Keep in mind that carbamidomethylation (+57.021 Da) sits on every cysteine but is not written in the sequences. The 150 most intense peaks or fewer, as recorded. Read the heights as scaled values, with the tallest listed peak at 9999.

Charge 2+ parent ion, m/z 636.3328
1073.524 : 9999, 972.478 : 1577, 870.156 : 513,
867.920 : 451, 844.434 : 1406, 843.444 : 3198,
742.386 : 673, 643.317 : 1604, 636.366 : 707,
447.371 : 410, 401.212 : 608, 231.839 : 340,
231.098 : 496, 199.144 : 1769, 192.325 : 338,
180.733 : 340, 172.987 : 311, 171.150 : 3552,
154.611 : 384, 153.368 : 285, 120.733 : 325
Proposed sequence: VVTETVNQPER
Match confidence: 99%
Share of listed intensity explained: 69%
Bond coverage: 5 of 10
Source protein: Homocysteine-responsive endoplasmic reticulum-resident ubiquitin-like domain member 2 protein (LOC113502826, A0A7E5WJN8)
Location: 104-114
Taxon: Trichoplusia ni
Residues whose order the peaks leave open: E4-T5, N7-Q8, P9-R11
Ions assigned: {"1073.524": "y9", "171.150": "a2", "199.144": "b2", "643.317": "y5", "972.478": "y8", "742.386": "y6", "401.212": "y3", "231.098": "int(TE)"}

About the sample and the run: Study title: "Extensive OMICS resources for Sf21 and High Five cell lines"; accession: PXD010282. The study covers Spodoptera frugiperda and Trichoplusia ni. Recorded for this sample: strain: High Five; material: cells; extract: tryptic peptides, high pH reversed-phase prefractionated; method: MaxQuant Andromeda peak list, HCD FTMS. Proteolytic enzyme: trypsin. Fragment peaks have been charge-reduced to 1+ wherever their charge could be determined.